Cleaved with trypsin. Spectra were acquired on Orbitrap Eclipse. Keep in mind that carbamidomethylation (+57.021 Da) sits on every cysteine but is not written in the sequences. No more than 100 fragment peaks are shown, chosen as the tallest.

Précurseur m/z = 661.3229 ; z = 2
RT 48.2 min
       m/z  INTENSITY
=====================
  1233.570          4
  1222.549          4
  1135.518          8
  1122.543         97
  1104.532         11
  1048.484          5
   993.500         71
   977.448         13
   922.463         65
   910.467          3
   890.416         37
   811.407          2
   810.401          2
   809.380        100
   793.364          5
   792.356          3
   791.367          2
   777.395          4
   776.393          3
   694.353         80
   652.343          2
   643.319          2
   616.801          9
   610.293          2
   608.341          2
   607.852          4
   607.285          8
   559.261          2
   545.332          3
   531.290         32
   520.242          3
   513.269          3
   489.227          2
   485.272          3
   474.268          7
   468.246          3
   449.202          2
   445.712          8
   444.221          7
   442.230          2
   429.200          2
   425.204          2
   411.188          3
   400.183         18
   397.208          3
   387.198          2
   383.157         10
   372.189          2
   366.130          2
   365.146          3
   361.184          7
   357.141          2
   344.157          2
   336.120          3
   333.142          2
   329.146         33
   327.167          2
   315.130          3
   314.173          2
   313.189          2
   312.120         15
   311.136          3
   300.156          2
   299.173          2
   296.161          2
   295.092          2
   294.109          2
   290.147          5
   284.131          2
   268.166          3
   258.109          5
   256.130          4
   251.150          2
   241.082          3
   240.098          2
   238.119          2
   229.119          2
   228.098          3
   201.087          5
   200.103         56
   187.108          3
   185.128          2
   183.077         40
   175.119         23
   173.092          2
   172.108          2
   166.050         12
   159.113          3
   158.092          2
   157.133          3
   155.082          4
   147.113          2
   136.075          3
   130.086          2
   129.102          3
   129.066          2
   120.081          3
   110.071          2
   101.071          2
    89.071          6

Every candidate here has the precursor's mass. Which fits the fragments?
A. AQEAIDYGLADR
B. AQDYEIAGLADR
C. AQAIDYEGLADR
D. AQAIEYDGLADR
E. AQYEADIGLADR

A, sequence AQEAIDYGLADR. How many b and y ions does each candidate match? 14 for A, 9 for B, 8 for C, 10 for D and 8 for E.

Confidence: 99%
Matched peaks: [(101.071, "imm(Q)"), (136.075, "imm(Y)"), (157.133, "int AI-CO"), (158.092, "y1-NH3"), (172.108, "a2"), (173.092, "int EA-CO"), (175.119, "y1"), (183.077, "b2-NH3"), (185.128, "int AI"), (200.103, "b2"), (201.087, "int EA"), (229.119, "int ID"), (240.098, "int QE-H2O"), (258.109, "int QE"), (290.147, "y2"), (296.161, "int EAI-H2O"), (300.156, "int AID"), (311.136, "b3-H2O"), (312.120, "b3-NH3"), (314.173, "int EAI"), (329.146, "b3"), (336.120, "int DYG"), (344.157, "y3-NH3"), (361.184, "y3"), (372.189, "a4"), (383.157, "b4-NH3"), (400.183, "b4"), (429.200, "int EAID"), (442.230, "int QEAI"), (449.202, "int IDYG"), (474.268, "y4"), (485.272, "a5"), (513.269, "b5"), (531.290, "y5"), (616.801, "y11-H2O++"), (694.353, "y6"), (792.356, "y7-NH3"), (809.380, "y7"), (922.463, "y8"), (993.500, "y9"), (1104.532, "y10-H2O"), (1122.543, "y10"), (1233.570, "y11-NH3")]